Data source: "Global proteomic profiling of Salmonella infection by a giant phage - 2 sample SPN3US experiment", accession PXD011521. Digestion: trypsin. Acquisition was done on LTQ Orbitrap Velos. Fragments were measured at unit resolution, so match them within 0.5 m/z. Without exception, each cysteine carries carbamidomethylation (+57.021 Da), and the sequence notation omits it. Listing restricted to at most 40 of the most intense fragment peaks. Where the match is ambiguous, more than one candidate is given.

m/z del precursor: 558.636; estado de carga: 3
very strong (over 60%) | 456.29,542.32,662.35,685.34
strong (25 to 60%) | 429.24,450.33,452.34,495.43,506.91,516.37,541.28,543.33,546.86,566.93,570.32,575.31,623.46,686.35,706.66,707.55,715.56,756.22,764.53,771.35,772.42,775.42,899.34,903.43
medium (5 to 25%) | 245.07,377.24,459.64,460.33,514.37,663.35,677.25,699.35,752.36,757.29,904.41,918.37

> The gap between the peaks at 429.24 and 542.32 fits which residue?
The observed gap, 113.08, agrees with the residue mass of leucine or isoleucine (L/I), 113.08.

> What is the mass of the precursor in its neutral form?
Multiplying (m/z − 1.00728) by 3 gives a neutral mass of 1672.886 Da.

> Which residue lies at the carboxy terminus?
Arginine, i.e. R.

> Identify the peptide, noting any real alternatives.
LMALITQFADNPALR - high

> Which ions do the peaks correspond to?
m/z 245.07: b2
m/z 377.24: b7-18^2
m/z 429.24: b4
m/z 452.34: y8^2
m/z 456.29: y4
m/z 459.64: b8^2
m/z 495.43: b9^2
m/z 514.37: a5
m/z 516.37: y9^2
m/z 542.32: b5
m/z 543.33: b5+i
m/z 566.93: y10^2
m/z 570.32: y5
m/z 623.46: y11^2
m/z 685.34: y6
m/z 686.35: y6+i
m/z 715.56: y13^2
m/z 771.35: b7
m/z 772.42: b7+i
m/z 903.43: y8
m/z 904.41: y8+i
m/z 918.37: b8

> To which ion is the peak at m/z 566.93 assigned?
The signal at m/z 566.93 is annotated y10^2: the last 10 residues (TQFADNPALR), charge 2+.

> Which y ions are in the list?
y4, y5, y6, y8, y9, y10, y11 and y13.